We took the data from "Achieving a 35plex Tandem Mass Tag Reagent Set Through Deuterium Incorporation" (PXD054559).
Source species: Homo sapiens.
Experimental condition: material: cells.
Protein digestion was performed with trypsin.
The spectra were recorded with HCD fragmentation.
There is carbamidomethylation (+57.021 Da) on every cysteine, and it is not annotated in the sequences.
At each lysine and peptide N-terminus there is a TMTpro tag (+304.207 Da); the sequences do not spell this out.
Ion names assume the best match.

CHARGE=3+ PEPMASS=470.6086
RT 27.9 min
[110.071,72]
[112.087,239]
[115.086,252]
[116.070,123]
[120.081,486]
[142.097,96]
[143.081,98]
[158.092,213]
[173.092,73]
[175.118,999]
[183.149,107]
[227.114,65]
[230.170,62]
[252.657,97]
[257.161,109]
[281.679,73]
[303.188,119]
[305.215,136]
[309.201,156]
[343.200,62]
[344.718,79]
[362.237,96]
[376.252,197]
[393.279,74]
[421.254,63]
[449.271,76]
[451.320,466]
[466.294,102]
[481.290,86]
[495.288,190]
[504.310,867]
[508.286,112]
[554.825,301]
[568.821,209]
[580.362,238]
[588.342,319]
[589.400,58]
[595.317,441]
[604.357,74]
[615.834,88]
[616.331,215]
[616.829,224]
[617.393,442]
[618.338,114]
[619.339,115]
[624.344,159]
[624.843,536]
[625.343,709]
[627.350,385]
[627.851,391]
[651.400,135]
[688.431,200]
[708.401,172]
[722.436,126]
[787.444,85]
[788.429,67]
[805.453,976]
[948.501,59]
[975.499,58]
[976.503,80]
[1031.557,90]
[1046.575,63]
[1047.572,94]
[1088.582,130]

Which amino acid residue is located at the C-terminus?
Arginine, written R.

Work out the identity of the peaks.
175.118 (y1 +R) | 421.254 (y3 +FV) | 508.286 (y4 +S) | 595.317 (y5 +S) | 708.401 (y6 +L) | 805.453 (y7 +P) | 362.237 (b1 +G) | 449.271 (b2 +S) | 303.188 (b3^2 +R) | 495.288 (b7^2) | 568.821 (b8^2 +F) | 158.092 (y1-NH3) | 257.161 (y2-NH3) | 787.444 (y7-H2O) | 788.429 (y7-NH3) | 1031.557 (y9-NH3) | 588.342 (b3-NH3) | 343.200 (b4-NH3^2) | 112.087 (imm(R-NH3)) | 120.081 (imm(F)) | 305.215 (tag ion)

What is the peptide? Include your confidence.
GSRPLSSFVR
Assignment confidence: almost certain, 99%
Runners-up: none in contention

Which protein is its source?
Nuclear envelope pore membrane protein POM 121 (POM121, Q96HA1), residues 75 to 84.

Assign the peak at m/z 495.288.
That's b7^2 at m/z 495.288, in other words the first 7 residues (GSRPLSS), charge 2+.

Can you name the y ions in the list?
y1, y3, y4, y5, y6 and y7.